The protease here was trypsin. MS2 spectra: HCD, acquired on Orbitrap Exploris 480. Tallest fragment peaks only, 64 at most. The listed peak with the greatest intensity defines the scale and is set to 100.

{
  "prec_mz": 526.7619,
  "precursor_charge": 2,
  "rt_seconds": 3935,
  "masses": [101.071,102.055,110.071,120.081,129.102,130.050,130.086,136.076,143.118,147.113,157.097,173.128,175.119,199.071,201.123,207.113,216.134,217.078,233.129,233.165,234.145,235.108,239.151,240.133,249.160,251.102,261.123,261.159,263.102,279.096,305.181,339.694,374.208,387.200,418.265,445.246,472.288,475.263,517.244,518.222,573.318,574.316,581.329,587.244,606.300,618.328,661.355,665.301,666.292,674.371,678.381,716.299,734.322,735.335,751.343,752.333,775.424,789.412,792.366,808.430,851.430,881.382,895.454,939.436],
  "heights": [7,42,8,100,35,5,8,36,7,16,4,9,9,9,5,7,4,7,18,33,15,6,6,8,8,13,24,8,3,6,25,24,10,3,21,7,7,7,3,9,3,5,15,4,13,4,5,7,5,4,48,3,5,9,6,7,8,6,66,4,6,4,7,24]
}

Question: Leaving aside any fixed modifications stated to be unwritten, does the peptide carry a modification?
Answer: No modifications to list.

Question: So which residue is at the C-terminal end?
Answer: R, arginine.

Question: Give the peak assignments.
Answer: 175.119 is y1 +R, 475.263 is y4 +SVN, 606.300 is y5 +M, 735.335 is y6 +E, 792.366 is y7 +G, 939.436 is y8 +F, 261.159 is b2 +IF, 665.301 is b6, 233.165 is a2, 102.055 is imm E, 120.081 is imm F

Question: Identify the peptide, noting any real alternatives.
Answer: IFGEMSVNR (high)
Probably co-isolated: QKYDFSEPYIASK/3 at m/z 525.93, with 147.113 is y1, 234.145 is y2, 305.181 is y3, 418.265 is y4, 581.329 is y5, 678.381 is y6